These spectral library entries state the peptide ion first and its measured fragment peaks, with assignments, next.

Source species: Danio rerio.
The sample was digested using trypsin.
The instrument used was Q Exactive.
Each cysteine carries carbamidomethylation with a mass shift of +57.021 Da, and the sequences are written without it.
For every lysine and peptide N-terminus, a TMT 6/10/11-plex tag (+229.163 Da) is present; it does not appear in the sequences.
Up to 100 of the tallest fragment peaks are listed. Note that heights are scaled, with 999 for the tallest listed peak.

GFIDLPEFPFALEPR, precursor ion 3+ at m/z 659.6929
103.055	15	?
120.081	382	immonium F
136.076	13	?
158.093	15	y1-NH3
175.119	102	y1
185.129	12	internal-AL
199.108	83	internal-PE-CO
217.134	142	internal-FP-CO
219.113	16	internal-FA
227.103	178	internal-PE
230.171	66	whole tag
245.128	100	internal-FP
248.181	14	?
255.145	155	y2-NH3
272.172	356	y2
287.192	71	b1
316.165	136	internal-PFA
365.239	13	?
366.178	14	?
376.277	17	?
401.255	23	?
402.218	12	?
406.265	75	a2
424.157	12	?
429.250	13	internal-PFAL
434.260	174	b2
514.300	55	y4
519.351	34	a3
547.345	105	b3
558.294	17	internal-PFALE
585.335	98	y5
590.386	22	?
661.369	40	?
662.371	999	b4
732.403	165	y6
747.462	48	a5
775.455	230	b5
829.456	291	y7
973.556	22	a7
976.527	48	y8
1001.552	44	b7
1202.617	15	y10
1203.622	23	?
Assignment confidence: 0.99

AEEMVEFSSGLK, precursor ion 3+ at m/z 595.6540
102.056	114	immonium E
104.054	66	immonium M
110.072	109	?
120.081	896	immonium F
230.171	313	whole tag
239.095	83	?
285.010	115	?
286.010	68	?
287.007	112	?
299.062	86	?
357.068	72	?
376.276	626	y1
430.252	71	b2
432.628	87	?
470.254	88	?
489.359	77	y2
524.286	246	?
538.283	264	?
546.382	285	y3
559.293	706	b3
633.415	249	y4
690.334	999	b4
720.448	111	y5
789.403	352	b5
918.445	216	b6
Assignment confidence: 0.99

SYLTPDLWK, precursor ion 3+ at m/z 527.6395
120.081	355	?
176.567	245	?
213.087	818	internal-PD
230.171	875	whole tag
317.202	300	b1
376.276	922	y1
480.267	983	b2
562.355	424	y2
593.351	999	b3
694.398	316	b4
Assignment confidence: 0.99

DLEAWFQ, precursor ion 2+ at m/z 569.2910
103.055	98	?
107.996	69	?
120.081	999	immonium F
147.077	370	y1
159.092	355	immonium W
230.170	375	whole tag
256.284	74	?
345.197	383	b1
371.346	77	?
376.276	136	?
458.283	265	b2
559.331	307	a3
576.551	85	?
587.325	947	b3
614.373	91	?
658.361	493	b4
816.443	106	?
Assignment confidence: 0.95